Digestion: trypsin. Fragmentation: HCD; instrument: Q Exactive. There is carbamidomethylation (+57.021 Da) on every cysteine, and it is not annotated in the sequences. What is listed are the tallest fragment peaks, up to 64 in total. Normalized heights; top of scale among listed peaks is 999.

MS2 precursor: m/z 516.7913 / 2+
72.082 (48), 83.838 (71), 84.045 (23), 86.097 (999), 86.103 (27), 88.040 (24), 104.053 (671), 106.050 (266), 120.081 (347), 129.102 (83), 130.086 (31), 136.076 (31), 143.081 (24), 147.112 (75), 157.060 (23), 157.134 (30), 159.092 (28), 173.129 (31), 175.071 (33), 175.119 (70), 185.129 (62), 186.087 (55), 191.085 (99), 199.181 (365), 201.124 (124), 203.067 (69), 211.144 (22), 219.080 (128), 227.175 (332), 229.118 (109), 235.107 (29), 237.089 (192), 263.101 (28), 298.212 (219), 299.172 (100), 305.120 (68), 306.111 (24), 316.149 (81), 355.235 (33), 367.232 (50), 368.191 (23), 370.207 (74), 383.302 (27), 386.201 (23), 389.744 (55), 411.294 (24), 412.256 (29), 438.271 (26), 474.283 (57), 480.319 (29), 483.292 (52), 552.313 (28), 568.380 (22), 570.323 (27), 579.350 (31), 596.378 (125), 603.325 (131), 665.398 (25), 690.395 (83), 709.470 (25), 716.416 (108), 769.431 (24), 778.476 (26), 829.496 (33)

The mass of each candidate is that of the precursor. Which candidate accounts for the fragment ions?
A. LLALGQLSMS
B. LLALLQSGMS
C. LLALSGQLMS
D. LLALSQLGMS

Answer: A (LLALGQLSMS).

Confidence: secure
Peak identities:
- 84.045: imm(Q-NH3)
- 86.097: imm(L/I)
- 88.040: y1-H2O+
- 104.053: imm(M)
- 106.050: y1+
- 157.134: internal-LA-CO
- 173.129: internal-LS-CO
- 185.129: internal-LA
- 186.087: internal-GQ
- 199.181: a2+
- 201.124: internal-LS
- 219.080: y2-H2O+
- 227.175: b2+
- 237.089: y2+
- 298.212: b3+
- 299.172: internal-LGQ
- 306.111: y3-H2O+
- 355.235: internal-LALG
- 370.207: internal-ALGQ
- 383.302: a4+
- 386.201: internal-GQLS
- 411.294: b4+
- 412.256: internal-LGQL
- 568.380: a6+
- 579.350: b6-NH3+
- 596.378: b6+
- 709.470: b7+
- 778.476: b8-H2O+